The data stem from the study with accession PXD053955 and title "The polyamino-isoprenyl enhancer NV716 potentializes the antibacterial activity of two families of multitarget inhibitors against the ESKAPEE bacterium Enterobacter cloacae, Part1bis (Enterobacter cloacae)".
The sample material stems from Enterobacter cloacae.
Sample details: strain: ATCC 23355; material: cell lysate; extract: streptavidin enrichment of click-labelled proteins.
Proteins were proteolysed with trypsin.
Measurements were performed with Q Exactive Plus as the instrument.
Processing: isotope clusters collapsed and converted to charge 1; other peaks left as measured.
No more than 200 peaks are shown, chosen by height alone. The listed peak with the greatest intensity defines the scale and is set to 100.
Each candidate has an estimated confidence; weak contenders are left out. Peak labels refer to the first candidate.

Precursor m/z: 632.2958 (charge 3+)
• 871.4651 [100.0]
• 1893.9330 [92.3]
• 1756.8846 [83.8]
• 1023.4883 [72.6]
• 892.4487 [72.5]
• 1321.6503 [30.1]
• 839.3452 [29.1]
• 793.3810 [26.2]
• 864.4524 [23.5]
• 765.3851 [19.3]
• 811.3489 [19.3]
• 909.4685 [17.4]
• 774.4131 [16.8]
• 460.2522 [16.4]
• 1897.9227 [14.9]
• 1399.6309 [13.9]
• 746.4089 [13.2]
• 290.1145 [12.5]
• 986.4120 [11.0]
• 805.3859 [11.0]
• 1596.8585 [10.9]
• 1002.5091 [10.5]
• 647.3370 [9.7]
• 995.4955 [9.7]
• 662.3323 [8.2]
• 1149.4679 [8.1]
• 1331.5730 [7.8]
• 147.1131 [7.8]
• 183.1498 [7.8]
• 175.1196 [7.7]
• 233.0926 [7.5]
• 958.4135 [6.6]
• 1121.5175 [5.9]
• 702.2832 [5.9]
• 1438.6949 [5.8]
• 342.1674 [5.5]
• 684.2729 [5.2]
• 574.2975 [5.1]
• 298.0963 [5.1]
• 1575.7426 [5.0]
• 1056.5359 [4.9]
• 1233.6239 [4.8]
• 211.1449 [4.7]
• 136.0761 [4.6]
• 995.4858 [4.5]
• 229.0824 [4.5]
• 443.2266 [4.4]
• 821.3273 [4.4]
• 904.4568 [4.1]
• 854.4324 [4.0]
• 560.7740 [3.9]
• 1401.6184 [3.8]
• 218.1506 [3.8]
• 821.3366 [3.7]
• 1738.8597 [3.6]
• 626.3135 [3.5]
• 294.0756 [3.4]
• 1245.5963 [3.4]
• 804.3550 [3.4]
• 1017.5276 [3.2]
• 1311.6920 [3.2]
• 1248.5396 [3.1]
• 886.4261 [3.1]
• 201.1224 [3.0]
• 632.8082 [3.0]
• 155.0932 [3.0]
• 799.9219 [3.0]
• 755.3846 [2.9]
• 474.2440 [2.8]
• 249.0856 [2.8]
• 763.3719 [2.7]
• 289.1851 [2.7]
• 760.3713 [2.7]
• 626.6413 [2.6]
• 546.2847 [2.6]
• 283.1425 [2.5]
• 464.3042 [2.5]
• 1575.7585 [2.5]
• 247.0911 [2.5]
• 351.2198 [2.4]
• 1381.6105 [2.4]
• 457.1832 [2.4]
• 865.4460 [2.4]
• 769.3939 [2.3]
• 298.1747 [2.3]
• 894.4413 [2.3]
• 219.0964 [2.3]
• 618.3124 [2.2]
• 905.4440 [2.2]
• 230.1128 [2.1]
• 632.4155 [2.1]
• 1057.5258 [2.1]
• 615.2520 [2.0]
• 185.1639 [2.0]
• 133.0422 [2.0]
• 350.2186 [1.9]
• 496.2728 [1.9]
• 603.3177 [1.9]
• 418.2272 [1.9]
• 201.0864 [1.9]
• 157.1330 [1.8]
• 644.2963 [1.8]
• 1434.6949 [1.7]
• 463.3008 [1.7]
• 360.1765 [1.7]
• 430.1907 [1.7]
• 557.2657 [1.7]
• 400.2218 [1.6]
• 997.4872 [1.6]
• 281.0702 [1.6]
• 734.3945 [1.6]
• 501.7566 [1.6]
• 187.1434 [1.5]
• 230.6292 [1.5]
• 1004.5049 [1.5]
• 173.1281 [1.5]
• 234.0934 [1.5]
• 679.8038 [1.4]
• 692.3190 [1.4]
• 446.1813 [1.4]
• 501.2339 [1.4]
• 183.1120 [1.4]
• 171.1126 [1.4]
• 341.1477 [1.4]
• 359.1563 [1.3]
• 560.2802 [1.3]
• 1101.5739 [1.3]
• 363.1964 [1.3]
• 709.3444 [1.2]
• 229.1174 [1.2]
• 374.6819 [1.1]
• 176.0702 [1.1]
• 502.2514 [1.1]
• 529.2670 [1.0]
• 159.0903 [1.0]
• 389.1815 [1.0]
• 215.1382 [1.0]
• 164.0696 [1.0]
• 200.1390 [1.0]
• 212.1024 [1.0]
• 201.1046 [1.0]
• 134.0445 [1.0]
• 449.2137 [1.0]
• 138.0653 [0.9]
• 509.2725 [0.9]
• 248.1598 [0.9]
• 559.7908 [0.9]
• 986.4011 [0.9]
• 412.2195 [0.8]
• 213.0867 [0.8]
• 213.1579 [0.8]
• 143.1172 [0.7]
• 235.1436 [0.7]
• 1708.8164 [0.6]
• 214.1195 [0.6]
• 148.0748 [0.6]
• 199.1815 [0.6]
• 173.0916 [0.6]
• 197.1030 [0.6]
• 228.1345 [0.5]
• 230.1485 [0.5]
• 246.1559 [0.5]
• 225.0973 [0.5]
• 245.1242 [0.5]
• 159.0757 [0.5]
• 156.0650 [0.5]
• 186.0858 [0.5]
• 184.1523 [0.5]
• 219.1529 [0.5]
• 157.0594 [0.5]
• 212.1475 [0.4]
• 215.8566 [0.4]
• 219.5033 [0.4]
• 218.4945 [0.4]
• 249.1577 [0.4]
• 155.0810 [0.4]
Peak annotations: {"147.1131": "y1", "218.1506": "y2", "289.1851": "y3", "418.2272": "y4", "546.2847": "y5", "647.3370": "y6", "746.4089": "y7", "909.4685": "y8", "1056.5359": "y9", "1438.6949": "y13", "1575.7585": "y14", "249.0856": "b2", "457.1832": "b4", "615.2520": "b6", "702.2832": "b7", "839.3452": "b8", "986.4120": "b9", "1149.4679": "b10", "1248.5396": "b11", "200.1390": "y2-H2O", "201.1224": "y2-NH3", "400.2218": "y4-H2O", "201.1046": "y4-NH3²⁺", "529.2670": "y5-NH3", "892.4487": "y8-NH3", "684.2729": "b7-H2O", "821.3366": "b8-H2O", "1331.5730": "b12-H2O", "164.0696": "a1", "811.3489": "a8", "958.4135": "a9", "341.1477": "int TQE-H2O", "359.1563": "int TQE", "430.1907": "int TQEA", "136.0761": "imm Y", "219.1529": "y2 M+1", "1057.5258": "y9 M+1"}
Assignment: (+27.99)-YGAHGTSHFYVTQEAAK
How sure: fairly high, 85%
Runners-up: something else, very low, 15%
Mods: formylation on the N-terminus
Monoisotopic mass: 1893.8646 Da
Precursor mass error: +0.5 ppm
Explained intensity: 25%
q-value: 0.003
Organism: Enterobacter cloacae
Order taken from the database: Y1-G2, G5-T6